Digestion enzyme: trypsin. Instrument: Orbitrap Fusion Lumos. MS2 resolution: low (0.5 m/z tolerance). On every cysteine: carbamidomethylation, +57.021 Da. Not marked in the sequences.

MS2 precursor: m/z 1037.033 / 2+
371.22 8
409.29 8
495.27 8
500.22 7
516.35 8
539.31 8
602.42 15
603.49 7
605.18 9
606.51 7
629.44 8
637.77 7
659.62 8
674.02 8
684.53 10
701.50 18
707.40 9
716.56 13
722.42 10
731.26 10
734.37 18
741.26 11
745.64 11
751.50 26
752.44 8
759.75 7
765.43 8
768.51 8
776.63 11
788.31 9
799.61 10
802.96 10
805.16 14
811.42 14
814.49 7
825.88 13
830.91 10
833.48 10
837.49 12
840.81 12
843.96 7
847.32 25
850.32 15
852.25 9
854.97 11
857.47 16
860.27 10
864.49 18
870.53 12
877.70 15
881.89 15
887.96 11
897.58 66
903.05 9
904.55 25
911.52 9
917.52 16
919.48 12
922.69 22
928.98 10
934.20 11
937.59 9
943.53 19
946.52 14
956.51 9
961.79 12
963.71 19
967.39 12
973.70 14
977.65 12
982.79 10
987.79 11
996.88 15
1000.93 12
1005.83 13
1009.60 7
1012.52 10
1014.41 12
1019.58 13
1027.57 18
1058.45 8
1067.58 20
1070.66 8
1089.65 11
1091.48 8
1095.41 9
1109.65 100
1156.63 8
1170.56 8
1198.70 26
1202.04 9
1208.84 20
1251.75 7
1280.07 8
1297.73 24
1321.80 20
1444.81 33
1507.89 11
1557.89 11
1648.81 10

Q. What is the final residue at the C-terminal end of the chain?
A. Lysine (K).

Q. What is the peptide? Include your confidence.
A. SFMEAGELVPDPVVNEIVK
Confidence: 99%

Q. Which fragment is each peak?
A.
1109.65: y10
897.58: y8
847.32: b8-H2O
1208.84: y11
1321.80: y12
701.50: y6
734.37: b7-H2O
602.42: y5
946.52: b9-H2O
837.49: a8
1507.89: y14
1012.52: y9
495.27: b4
603.49: y5 isotope

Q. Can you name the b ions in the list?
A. b4.

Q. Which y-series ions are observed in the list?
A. y5, y6, y8, y9, y10, y11, y12 and y14.

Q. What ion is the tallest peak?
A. The signal at m/z 1109.65 corresponds to y10, namely the last 10 residues (PDPVVNEIVK), charge 1+.